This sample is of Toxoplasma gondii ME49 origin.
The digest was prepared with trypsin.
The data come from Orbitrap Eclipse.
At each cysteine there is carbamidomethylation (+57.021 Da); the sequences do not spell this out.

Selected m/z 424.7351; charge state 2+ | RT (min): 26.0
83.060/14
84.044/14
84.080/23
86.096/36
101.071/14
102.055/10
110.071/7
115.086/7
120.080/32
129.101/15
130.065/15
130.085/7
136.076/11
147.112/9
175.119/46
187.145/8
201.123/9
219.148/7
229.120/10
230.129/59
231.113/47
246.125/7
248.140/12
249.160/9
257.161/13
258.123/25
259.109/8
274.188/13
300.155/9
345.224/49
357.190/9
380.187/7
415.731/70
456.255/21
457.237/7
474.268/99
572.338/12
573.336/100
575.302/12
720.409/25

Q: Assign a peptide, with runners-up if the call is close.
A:
#1 QFVEAVR - high, 99%

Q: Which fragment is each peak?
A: Imm-E-H2O 84.04; a1 101.07; Imm-E 102.06; Imm-F 120.08; y1 175.12; internal VE-CO 201.12; internal VE 229.12; a2 248.14; y2-NH3 257.16; b2-H2O 258.12; b2-NH3 259.11; y2 274.19; internal VEA 300.16; y3 345.22; b3-H2O 357.19; precursor-H2O 2+ 415.73; y4-H2O 456.26; y4-NH3 457.24; y4 474.27; y5 573.34; y6 720.41

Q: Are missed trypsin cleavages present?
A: Zero missed sites.

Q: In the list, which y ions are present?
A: y1, y2, y3, y4, y5 and y6.